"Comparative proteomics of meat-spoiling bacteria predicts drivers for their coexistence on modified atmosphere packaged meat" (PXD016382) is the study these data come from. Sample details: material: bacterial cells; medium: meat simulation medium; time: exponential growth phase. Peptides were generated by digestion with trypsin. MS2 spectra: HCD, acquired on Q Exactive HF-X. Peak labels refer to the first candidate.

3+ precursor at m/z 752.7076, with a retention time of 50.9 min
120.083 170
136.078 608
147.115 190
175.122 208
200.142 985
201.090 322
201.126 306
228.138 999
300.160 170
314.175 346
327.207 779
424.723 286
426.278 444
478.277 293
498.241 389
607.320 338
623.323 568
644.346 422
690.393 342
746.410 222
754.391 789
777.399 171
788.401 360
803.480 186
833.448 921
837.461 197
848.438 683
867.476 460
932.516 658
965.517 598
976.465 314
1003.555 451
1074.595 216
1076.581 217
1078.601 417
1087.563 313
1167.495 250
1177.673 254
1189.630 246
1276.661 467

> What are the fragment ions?
120.083 -> imm(F), 136.078 -> imm(Y), 147.115 -> y1, 201.126 -> b2, 424.723 -> b9^2, 478.277 -> y4, 498.241 -> b10^2, 607.320 -> y5, 623.323 -> b6, 690.393 -> y6-64, 754.391 -> y6, 777.399 -> b8, 803.480 -> y7-64, 848.438 -> b9, 867.476 -> y7, 1087.563 -> y9

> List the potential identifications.
* SIGHIDPGAM(+15.99)SSGYLFEAM(+15.99)LK 99%

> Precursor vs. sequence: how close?
Compared with the calculated m/z (752.6940), the error amounts to +18.0 ppm.